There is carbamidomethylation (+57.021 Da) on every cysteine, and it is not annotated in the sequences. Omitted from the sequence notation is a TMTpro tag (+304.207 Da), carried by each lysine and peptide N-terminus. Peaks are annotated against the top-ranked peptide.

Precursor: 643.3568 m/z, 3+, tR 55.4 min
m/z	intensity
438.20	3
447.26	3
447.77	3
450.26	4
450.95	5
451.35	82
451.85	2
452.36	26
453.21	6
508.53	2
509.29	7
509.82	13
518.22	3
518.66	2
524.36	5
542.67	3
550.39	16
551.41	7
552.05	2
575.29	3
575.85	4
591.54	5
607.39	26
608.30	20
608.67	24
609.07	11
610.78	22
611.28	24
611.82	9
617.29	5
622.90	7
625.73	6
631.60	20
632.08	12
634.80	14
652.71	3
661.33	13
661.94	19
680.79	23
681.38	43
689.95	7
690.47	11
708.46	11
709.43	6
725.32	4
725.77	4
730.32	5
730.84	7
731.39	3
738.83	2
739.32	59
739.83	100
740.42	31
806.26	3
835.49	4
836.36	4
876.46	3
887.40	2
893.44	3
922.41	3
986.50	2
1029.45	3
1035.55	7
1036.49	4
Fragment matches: {"y1": 451.35, "y2": 550.39, "y3": 607.39, "y4": 708.46, "y6": 893.44, "b6": 835.49, "b7": 922.41, "b8": 1035.55, "b10++": 611.28, "b11++": 661.33, "b13++": 739.83, "b12-H2O++": 680.79, "y2 isotope": 551.41, "y4 isotope": 709.43, "b8 isotope": 1036.49}
Shortlist:
* DGATDASINATGVK, probability 99%
Mods: only the fixed ones; Chemical formula: C69[13C]14H140N18[15N]4O29; Precursor error: -1.1 ppm; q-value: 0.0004; Protein's organism: Streptomyces formicae; Order taken from the database: D1-A6, N9-A10

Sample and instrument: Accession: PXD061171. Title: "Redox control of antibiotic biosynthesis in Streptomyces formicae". Origin (species): Streptomyces formicae. Recorded for this sample: material: whole-cell biomass; medium: SFM agar; time: 5 days growth. The protease used was trypsin. Recorded with CID fragmentation (instrument: Orbitrap Eclipse). Low-resolution MS/MS; allow 0.5 m/z on fragment masses.